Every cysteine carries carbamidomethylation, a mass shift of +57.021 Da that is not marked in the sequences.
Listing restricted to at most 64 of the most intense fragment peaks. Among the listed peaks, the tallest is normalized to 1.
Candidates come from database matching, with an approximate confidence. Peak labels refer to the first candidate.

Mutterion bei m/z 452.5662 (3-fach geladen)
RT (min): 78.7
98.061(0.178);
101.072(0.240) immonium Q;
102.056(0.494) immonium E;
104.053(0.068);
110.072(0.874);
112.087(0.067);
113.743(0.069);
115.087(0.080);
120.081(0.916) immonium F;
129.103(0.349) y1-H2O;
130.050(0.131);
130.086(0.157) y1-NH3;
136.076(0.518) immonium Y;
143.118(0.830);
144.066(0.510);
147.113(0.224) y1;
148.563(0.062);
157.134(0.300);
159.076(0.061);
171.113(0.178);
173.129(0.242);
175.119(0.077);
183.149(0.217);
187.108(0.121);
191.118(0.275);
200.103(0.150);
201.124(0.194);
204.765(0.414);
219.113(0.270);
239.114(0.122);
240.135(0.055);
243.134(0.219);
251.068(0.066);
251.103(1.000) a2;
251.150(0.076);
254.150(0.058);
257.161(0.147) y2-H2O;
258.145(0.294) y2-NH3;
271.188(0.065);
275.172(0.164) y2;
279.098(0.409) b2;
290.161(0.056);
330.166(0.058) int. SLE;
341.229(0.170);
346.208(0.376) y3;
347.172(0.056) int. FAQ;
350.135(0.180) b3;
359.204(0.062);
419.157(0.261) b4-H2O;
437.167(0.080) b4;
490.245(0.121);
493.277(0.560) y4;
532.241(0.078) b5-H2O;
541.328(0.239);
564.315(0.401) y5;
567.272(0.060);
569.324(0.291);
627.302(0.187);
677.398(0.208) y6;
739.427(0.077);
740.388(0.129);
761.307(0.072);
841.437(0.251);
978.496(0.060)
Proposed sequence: DYASLELAFAQK, probability 0.99
Theoretical neutral mass: 1354.6769 Da; Mass error: -0.1 ppm; Bonds covered: 9 of 11; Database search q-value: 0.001

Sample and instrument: Proteins were digested with trypsin. Instrument of acquisition: Q Exactive.